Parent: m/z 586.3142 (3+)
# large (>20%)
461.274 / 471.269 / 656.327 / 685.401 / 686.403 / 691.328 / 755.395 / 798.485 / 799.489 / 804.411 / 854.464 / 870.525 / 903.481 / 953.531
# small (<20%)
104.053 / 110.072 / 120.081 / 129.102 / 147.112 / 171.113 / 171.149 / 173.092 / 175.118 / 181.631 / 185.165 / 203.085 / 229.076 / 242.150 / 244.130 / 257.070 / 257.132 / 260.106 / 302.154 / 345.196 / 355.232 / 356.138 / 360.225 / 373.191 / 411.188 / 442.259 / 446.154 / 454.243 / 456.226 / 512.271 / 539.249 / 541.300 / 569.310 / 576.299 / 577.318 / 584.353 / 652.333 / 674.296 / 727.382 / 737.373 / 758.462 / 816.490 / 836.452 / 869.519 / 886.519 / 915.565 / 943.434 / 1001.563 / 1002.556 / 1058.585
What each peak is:
- y1 +K, 147.11
- y4 +GGV, 360.23
- y5 +T, 461.27
- y6 +D, 576.30
- y7 +N(deam), 691.33
- y8 +I, 804.41
- y9 +V, 903.48
- y10 +V, 1002.56
- b2 +KD, 244.13
- b5 +SPL, 541.30
- b6 +D, 656.33
- b7 +V, 755.40
- b8 +V, 854.46
- b9 +V, 953.53
- y1-H2O, 129.10
- y7-NH3, 674.30
- b4-NH3, 411.19
- b8-H2O, 836.45
Top hit: KDSPLDVVVIN(deam)DTGGVK, very high
Formula: C76H129N19O28
Calculated monoisotopic mass: 1755.9254 Da
Mass error: -2.7 ppm
Intensity explained: 41%
Backbone bonds with an ion: 11 of 16
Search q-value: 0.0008

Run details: Material from Arabidopsis thaliana was analysed. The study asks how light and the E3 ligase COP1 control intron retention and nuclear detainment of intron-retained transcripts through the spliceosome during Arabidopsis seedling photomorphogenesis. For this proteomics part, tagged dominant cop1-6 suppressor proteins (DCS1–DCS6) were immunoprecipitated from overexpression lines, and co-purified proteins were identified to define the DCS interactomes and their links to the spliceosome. Protein digestion was performed with trypsin. How were the spectra acquired? On Orbitrap Fusion, using HCD.